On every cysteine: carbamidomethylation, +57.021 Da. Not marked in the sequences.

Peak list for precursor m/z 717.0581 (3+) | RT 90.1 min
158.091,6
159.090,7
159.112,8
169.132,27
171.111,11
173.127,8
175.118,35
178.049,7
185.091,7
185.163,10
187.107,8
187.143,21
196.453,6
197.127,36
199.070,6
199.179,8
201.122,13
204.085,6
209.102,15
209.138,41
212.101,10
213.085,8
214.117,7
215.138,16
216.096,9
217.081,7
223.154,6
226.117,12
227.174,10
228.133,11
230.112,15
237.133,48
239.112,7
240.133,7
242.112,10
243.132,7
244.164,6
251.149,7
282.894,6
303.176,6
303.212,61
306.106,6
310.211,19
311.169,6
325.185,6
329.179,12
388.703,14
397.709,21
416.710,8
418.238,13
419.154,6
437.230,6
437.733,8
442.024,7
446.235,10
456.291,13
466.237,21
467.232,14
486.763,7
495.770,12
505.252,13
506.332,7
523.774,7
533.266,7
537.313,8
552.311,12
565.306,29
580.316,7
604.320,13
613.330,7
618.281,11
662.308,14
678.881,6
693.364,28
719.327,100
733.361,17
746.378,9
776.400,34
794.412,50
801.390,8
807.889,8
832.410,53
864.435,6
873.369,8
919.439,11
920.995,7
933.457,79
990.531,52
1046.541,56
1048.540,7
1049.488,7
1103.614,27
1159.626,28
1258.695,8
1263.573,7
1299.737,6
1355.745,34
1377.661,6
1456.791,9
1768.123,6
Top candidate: HVTQVQTPVLLTLGEDDKR - very strong, 99%
Modified residues: none
Formula: C93H157N27O31
Calculated monoisotopic mass: 2148.1539 Da
Mass error: -0.7 ppm
Share of listed intensity explained: 75%
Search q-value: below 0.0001
Protein match: Acylamino-acid-releasing enzyme (apeh, A0A671UZN5)
Protein positions: 679-697
Precursor neutral mass: 2148.152 Da
Order not fixed by the main ion series: H1-V2, T3-Q4
Fragment matches: 719.327 y6 | 933.457 y8 | 303.212 y2 | 1046.541 y9 | 832.410 y7 | 990.531 b9 | 794.412 b7 | 237.133 b2 | 209.138 a2 | 197.127 internal PV | 175.118 y1 | 776.400 b7-H2O | 1355.745 y12 | 565.306 b5 | 1159.626 y10 | 693.364 b6 | 169.132 internal PV-CO | 1103.614 b10 | 397.709 b7++ | 187.143 internal LT-CO | 466.237 b4 | 310.211 internal PVL | 215.138 internal LT | 230.112 internal TQ | 662.308 y5 | 388.703 b7-H2O++ | 467.232 y8++ | 201.122 internal VT | 418.238 y3 | 329.179 internal VTQ | 552.311 b10++ | 495.770 b9++ | 171.111 internal LG | 228.133 internal QV | 227.174 internal LL | 212.101 internal TQ-H2O | 446.235 b8++ | 1456.791 y13 | 173.127 internal VT-CO | 199.179 internal LL-CO | 1258.695 y11 | 416.710 y7++ | 537.313 a5 | 523.774 y9++ | 580.316 y10++ | 486.763 b9-H2O++ | 533.266 y4 | 311.169 internal VTQ-H2O | 437.230 b8-H2O++ | 1299.737 b12-H2O | 158.091 y1-NH3

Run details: Organism: Sparus aurata. Proteins were proteolysed with trypsin. Measurements were performed with Q Exactive as the instrument.